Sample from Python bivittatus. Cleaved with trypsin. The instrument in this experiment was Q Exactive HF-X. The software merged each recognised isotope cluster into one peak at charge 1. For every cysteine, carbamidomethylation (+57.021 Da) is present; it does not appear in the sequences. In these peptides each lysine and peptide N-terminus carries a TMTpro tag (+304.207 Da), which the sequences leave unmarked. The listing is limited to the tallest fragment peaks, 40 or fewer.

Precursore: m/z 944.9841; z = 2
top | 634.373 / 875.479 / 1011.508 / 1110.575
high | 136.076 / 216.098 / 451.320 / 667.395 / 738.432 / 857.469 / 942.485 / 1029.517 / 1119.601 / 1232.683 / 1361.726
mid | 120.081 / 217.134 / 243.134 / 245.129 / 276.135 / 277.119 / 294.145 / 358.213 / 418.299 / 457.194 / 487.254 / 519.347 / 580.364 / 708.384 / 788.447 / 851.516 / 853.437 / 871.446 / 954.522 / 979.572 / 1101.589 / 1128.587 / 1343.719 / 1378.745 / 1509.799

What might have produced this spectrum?
* LTDPGSPFLEFSQF (99%)

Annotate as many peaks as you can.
{"120.081": "F immonium", "276.135": "y2-H2O", "277.119": "y2-NH3", "294.145": "y2", "358.213": "int. PFL", "418.299": "b1", "487.254": "int. PFLE", "519.347": "b2", "634.373": "b3", "788.447": "b5", "857.469": "b6-H2O", "875.479": "b6", "954.522": "b7-H2O", "1101.589": "b8-H2O", "1119.601": "b8", "1232.683": "b9", "1343.719": "b10-H2O", "1361.726": "b10"}

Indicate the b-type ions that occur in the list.
b1, b2, b3, b5, b6, b8, b9 and b10.

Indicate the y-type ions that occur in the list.
y2.